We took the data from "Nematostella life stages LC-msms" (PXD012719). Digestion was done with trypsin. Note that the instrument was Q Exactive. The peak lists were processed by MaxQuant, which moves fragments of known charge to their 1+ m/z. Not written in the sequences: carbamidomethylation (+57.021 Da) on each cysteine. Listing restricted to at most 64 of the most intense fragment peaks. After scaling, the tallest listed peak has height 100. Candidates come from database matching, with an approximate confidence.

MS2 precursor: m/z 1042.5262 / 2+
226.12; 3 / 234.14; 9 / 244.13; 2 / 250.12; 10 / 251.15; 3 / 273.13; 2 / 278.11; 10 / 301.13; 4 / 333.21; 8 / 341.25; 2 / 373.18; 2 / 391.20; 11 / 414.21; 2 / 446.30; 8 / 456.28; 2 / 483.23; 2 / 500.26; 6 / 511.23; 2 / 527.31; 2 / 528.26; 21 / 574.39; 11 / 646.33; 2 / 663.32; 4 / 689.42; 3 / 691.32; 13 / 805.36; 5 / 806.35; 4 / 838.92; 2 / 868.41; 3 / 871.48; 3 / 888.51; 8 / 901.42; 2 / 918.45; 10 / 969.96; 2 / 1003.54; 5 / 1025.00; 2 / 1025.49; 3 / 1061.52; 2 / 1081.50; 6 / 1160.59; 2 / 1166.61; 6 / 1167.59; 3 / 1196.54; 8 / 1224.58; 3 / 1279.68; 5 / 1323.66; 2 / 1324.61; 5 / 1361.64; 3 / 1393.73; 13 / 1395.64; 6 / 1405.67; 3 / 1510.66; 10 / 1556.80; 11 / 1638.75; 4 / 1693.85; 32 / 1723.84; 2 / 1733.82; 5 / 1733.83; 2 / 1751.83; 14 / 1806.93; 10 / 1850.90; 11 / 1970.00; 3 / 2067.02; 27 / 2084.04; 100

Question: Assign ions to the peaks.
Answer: y2 (234.14); int(DK) (244.13); a2 (250.12); int(LH) (251.15); int(HY-CO) (273.13); b2 (278.11); int(HY) (301.13); y3 (333.21); int(KLV) (341.25); b3-H2O (373.18); b3 (391.20); int(YLH) (414.21); y4 (446.30); int(DKLV) (456.28); a4 (500.26); b4-NH3 (511.23); b4 (528.26); y5 (574.39); a5 (663.32); y6 (689.42); b5 (691.32); b6 (805.36); y14-NH3 2+ (838.92); y8-NH3 (871.48); y8 (888.51); b7-NH3 (901.42); b7 (918.45); y9 (1003.54); b8 (1081.50); y10 (1166.61); b9 (1196.54); y11 (1279.68); y12 (1393.73); b11 (1395.64); b12 (1510.66); y13 (1556.80); b13 (1638.75); y14 (1693.85); a14 (1723.84); b14-H2O (1733.83); b14 (1751.83); y15 (1806.93); b15 (1850.90); y16 (1970.00); precursor (2084.04)

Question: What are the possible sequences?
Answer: NYLHYNLYDQADKLVSK - firm

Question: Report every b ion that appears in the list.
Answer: b2, b3, b4, b5, b6, b7, b8, b9, b11, b12, b13, b14 and b15.